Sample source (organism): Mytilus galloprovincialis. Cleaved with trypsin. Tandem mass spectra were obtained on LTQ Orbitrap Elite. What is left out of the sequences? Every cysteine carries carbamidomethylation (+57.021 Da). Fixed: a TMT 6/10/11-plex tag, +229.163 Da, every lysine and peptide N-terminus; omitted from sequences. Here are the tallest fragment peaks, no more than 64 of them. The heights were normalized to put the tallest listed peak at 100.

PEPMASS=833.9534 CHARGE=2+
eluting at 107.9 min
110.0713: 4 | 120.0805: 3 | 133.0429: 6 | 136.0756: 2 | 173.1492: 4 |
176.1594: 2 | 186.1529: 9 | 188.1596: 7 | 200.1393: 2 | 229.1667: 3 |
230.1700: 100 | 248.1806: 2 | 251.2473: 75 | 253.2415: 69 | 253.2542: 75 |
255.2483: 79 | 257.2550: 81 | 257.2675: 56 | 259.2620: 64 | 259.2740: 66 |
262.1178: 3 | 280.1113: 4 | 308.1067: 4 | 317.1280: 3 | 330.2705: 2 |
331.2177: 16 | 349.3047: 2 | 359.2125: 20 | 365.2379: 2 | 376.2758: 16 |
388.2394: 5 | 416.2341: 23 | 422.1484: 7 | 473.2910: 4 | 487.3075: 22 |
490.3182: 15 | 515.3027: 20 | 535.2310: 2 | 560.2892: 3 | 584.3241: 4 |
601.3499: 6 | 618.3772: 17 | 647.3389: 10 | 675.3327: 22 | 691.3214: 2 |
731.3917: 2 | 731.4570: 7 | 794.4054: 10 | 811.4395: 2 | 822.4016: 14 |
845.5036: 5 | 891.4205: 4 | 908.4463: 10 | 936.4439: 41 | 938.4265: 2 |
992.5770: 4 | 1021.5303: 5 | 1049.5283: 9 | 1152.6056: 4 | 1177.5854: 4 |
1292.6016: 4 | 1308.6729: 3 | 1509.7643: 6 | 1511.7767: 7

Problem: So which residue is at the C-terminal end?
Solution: Lysine, K.

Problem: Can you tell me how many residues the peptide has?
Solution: 10 residues in total.

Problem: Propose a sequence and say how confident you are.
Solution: EGVCFNIQNK
Probability: 0.99
Alternatives: nothing close

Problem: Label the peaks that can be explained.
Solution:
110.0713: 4 [n/a] | 120.0805: 3 [immonium F] | 133.0429: 6 [immonium C(cam)] | 136.0756: 2 [n/a] | 173.1492: 4 [n/a] |
176.1594: 2 [n/a] | 186.1529: 9 [n/a] | 188.1596: 7 [n/a] | 200.1393: 2 [n/a] | 229.1667: 3 [n/a] |
230.1700: 100 [tag ion] | 248.1806: 2 [n/a] | 251.2473: 75 [n/a] | 253.2415: 69 [n/a] | 253.2542: 75 [n/a] |
255.2483: 79 [n/a] | 257.2550: 81 [n/a] | 257.2675: 56 [n/a] | 259.2620: 64 [n/a] | 259.2740: 66 [n/a] |
262.1178: 3 [n/a] | 280.1113: 4 [n/a] | 308.1067: 4 [n/a] | 317.1280: 3 [int(GVC)] | 330.2705: 2 [n/a] |
331.2177: 16 [a1] | 349.3047: 2 [n/a] | 359.2125: 20 [b1] | 365.2379: 2 [n/a] | 376.2758: 16 [y1] |
388.2394: 5 [a2] | 416.2341: 23 [b2] | 422.1484: 7 [int(CFN)] | 473.2910: 4 [y2-NH3] | 487.3075: 22 [a3] |
490.3182: 15 [y2] | 515.3027: 20 [b3] | 535.2310: 2 [int(CFNI)] | 560.2892: 3 [n/a] | 584.3241: 4 [n/a] |
601.3499: 6 [y3-NH3] | 618.3772: 17 [y3] | 647.3389: 10 [a4] | 675.3327: 22 [b4] | 691.3214: 2 [n/a] |
731.3917: 2 [n/a] | 731.4570: 7 [y4] | 794.4054: 10 [a5] | 811.4395: 2 [n/a] | 822.4016: 14 [b5] |
845.5036: 5 [y5] | 891.4205: 4 [n/a] | 908.4463: 10 [a6] | 936.4439: 41 [b6] | 938.4265: 2 [n/a] |
992.5770: 4 [y6] | 1021.5303: 5 [a7] | 1049.5283: 9 [b7] | 1152.6056: 4 [y7] | 1177.5854: 4 [b8] |
1292.6016: 4 [n/a] | 1308.6729: 3 [n/a] | 1509.7643: 6 [n/a] | 1511.7767: 7 [n/a]

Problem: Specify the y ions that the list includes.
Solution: y1, y2, y3, y4, y5, y6 and y7.

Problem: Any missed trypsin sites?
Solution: Missed cleavages: none.

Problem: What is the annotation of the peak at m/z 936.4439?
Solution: It is b6 at m/z 936.4439: the first 6 residues (EGVCFN), charge 1+.